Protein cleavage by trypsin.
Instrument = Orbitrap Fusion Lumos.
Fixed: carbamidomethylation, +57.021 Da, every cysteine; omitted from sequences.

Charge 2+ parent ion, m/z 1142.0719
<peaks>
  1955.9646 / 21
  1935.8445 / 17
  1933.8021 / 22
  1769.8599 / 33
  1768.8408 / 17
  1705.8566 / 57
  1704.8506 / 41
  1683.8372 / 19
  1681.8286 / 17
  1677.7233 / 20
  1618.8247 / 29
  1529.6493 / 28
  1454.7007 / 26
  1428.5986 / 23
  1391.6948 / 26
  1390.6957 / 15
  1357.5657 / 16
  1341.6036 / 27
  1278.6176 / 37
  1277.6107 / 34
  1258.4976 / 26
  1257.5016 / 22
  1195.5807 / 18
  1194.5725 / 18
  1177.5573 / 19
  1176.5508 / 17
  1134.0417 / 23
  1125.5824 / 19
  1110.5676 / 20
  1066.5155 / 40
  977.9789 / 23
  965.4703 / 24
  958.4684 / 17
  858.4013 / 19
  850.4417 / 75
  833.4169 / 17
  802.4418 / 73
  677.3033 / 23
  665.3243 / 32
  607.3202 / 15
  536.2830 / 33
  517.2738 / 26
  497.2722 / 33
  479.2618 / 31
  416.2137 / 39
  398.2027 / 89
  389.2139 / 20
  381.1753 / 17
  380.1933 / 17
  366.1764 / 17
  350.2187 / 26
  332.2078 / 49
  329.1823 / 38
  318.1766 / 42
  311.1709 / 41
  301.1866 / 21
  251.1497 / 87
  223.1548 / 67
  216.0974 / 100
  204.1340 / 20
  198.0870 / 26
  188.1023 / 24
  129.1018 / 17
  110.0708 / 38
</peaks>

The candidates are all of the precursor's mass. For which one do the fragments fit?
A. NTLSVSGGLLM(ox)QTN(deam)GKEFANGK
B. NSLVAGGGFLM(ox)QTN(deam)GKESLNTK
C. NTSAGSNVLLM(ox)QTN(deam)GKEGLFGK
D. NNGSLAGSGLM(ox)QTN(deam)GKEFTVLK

The answer is A.

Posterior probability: 99%
Peak labels: {"y1-H2O": 129.1018, "a2": 188.1023, "b2-H2O": 198.0870, "y2": 204.1340, "b2": 216.0974, "a3": 301.1866, "b3-H2O": 311.1709, "y3": 318.1766, "b3": 329.1823, "y4": 389.2139, "b4-H2O": 398.2027, "b4": 416.2137, "b5-H2O": 497.2722, "y5": 536.2830, "y6": 665.3243, "y8-NH3": 833.4169, "y8": 850.4417, "y9": 965.4703, "y19++": 977.9789, "y10": 1066.5155, "y11-NH3": 1177.5573, "y11": 1194.5725, "y11 isotope": 1195.5807, "y12-CH4SO": 1277.6107, "y12-CH4SO isotope": 1278.6176, "y12": 1341.6036, "y13-CH4SO": 1390.6957, "y13-CH4SO isotope": 1391.6948, "y13": 1454.7007, "y16": 1681.8286, "y17-CH4SO": 1704.8506, "y17-CH4SO isotope": 1705.8566, "y17": 1768.8408}